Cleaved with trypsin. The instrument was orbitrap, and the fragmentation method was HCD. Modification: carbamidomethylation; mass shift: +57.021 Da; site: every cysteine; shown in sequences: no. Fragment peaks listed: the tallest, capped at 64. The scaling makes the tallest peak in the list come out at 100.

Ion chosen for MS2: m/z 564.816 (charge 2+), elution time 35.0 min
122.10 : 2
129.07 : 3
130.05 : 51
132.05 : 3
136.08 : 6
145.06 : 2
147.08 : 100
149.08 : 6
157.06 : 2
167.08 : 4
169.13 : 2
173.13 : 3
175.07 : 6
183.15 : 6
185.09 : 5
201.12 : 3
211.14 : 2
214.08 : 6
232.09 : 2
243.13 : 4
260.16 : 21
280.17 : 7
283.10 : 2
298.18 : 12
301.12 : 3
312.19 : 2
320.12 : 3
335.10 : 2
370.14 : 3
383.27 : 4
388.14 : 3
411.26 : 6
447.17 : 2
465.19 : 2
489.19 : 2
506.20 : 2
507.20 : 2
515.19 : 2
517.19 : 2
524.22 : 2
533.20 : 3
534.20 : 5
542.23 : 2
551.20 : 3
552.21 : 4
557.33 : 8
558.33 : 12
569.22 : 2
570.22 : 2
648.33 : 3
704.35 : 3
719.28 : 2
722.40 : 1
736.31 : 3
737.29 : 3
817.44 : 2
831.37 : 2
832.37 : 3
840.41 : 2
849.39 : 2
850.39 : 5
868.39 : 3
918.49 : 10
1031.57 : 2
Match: PLTIDDVVTR
P(correct): 40%
Neutral mass: 1127.617 Da
Peak annotations:
122.10 : 2 <?>
129.07 : 3 <?>
130.05 : 51 <?>
132.05 : 3 <?>
136.08 : 6 <?>
145.06 : 2 <?>
147.08 : 100 <?>
149.08 : 6 <?>
157.06 : 2 <?>
167.08 : 4 <?>
169.13 : 2 <?>
173.13 : 3 <?>
175.07 : 6 <?>
183.15 : 6 <a2>
185.09 : 5 <?>
201.12 : 3 <?>
211.14 : 2 <b2>
214.08 : 6 <?>
232.09 : 2 <?>
243.13 : 4 <?>
260.16 : 21 <?>
280.17 : 7 <?>
283.10 : 2 <?>
298.18 : 12 <?>
301.12 : 3 <?>
312.19 : 2 <b3>
320.12 : 3 <?>
335.10 : 2 <?>
370.14 : 3 <?>
383.27 : 4 <?>
388.14 : 3 <?>
411.26 : 6 <?>
447.17 : 2 <?>
465.19 : 2 <?>
489.19 : 2 <?>
506.20 : 2 <?>
507.20 : 2 <?>
515.19 : 2 <?>
517.19 : 2 <?>
524.22 : 2 <?>
533.20 : 3 <?>
534.20 : 5 <?>
542.23 : 2 <?>
551.20 : 3 <?>
552.21 : 4 <?>
557.33 : 8 <?>
558.33 : 12 <?>
569.22 : 2 <?>
570.22 : 2 <?>
648.33 : 3 <?>
704.35 : 3 <y6>
719.28 : 2 <?>
722.40 : 1 <?>
736.31 : 3 <?>
737.29 : 3 <?>
817.44 : 2 <y7>
831.37 : 2 <?>
832.37 : 3 <?>
840.41 : 2 <?>
849.39 : 2 <?>
850.39 : 5 <?>
868.39 : 3 <?>
918.49 : 10 <y8>
1031.57 : 2 <y9>